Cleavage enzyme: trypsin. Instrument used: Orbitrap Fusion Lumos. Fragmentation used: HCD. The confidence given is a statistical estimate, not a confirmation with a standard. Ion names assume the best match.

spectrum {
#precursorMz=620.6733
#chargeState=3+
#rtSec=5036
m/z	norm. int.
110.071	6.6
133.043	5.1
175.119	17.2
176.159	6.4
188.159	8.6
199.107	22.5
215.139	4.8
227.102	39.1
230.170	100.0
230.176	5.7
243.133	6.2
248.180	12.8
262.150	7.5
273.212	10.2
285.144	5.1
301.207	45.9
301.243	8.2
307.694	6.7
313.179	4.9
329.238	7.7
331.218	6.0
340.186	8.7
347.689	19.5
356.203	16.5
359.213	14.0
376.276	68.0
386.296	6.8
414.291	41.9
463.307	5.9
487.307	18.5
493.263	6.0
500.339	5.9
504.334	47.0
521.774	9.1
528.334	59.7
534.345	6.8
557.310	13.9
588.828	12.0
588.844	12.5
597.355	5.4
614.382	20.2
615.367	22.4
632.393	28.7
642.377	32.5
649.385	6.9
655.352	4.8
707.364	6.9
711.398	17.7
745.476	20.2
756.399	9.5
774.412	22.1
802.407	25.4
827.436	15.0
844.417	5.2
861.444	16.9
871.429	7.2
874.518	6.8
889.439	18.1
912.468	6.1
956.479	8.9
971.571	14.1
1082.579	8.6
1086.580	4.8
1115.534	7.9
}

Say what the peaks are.
133.043 → imm. C(cam)
199.107 → int PE-CO
215.139 → int EL-CO
227.102 → int PE
230.170 → tag ion
243.133 → int EL
273.212 → a1
301.207 → b1
340.186 → int PEL
376.276 → y1
386.296 → a2
414.291 → b2
487.307 → y2-NH3
500.339 → a3
504.334 → y2
528.334 → b3
614.382 → y3-H2O
615.367 → y3-NH3
632.393 → y3
642.377 → b4
745.476 → y4
774.412 → a5
802.407 → b5
861.444 → a6
871.429 → b6-H2O
874.518 → y5
889.439 → b6
971.571 → y6
1115.534 → b8

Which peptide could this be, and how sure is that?
* [TMT6plex]-ALNNC[Carbamidomethyl]SPELQQK[TMT6plex] (near certain, 99%)